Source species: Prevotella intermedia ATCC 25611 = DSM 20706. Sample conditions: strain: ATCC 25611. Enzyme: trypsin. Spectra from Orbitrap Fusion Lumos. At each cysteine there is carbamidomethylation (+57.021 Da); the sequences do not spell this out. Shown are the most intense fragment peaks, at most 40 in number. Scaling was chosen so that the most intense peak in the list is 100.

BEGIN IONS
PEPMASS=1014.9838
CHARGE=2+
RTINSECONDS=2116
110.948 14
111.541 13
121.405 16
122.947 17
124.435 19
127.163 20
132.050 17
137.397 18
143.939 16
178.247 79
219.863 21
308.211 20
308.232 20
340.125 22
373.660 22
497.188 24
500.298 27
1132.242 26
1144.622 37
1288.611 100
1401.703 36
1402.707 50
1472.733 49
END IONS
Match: ENNAQAIGETYYDLSGRK
Confidence: uncertain
Observed mass: 2027.953 Da
Fragment matches: y11 = 1288.611; y12 isotope = 1402.707; y13 = 1472.733; y12 = 1401.703; b3-H2O = 340.125